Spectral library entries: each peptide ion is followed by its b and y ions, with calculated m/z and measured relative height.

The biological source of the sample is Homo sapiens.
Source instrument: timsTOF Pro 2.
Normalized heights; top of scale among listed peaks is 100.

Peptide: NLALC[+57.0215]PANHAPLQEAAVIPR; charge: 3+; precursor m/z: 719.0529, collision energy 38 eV
272.172 43 y2
299.171 20 b3
385.256 19 y3
412.255 21 b4
442.253 26 y8^2
484.324 32 y4
496.243 30 b9^2
547.322 34 y10^2
555.361 33 y5
572.286 26 b5
582.840 16 y11^2
626.398 62 y6
636.830 26 b12^2
651.370 20 y12^2
708.391 14 y13^2
755.441 38 y7
765.380 35 b14^2
792.436 100 y15^2
836.417 9 b16^2
872.452 68 y16^2
883.500 42 y8
928.994 54 y17^2
964.512 100 y18^2
991.478 15 b9
996.584 27 y9
1062.515 13 b10
1093.636 58 y10
1159.568 13 b11
1164.674 59 y11
1272.652 6 b12
1301.732 16 y12
1415.775 23 y13

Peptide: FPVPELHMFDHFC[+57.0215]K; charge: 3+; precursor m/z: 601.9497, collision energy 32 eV
454.212 49 y3
561.236 100 y8^2
591.271 48 y4
617.778 55 y9^2
683.376 65 b6
730.826 96 y11^2
780.360 63 y12^2
829.368 17 b13^2
853.366 73 y6
984.407 74 y7
1098.544 26 b9
1121.466 39 y8
1234.550 21 y9
1363.592 28 y10

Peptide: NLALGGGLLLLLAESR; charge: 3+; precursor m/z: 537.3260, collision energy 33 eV
228.134 27 b2
262.151 22 y2
299.171 29 b3
391.194 46 y3
412.255 29 b4
462.231 61 y4
469.277 19 b5
526.298 17 b6
575.315 64 y5
583.320 23 b7
688.399 61 y6
696.404 18 b8
801.483 100 y7
809.488 29 b9
914.567 10 y8
922.572 5 b10
1027.651 5 y9
1035.656 23 b11
1141.694 14 y11
1198.715 13 y12

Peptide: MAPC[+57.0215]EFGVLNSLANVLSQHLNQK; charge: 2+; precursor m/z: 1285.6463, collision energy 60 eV
389.214 100 y3
589.211 83 b5
639.357 80 y5
736.279 44 b6
767.416 39 y6
854.448 47 y7
967.532 68 y8
1005.453 34 b9
1251.680 61 y11

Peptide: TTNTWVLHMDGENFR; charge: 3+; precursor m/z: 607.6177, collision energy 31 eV
436.230 46 y3
503.214 39 y8^2
559.756 93 y9^2
609.290 83 y10^2
622.294 29 y5
702.330 60 y11^2
703.341 66 b6
737.321 39 y6
752.854 43 y12^2
809.875 100 y13^2
860.399 42 y14^2
868.362 67 y7
1005.421 52 y8
1118.505 70 y9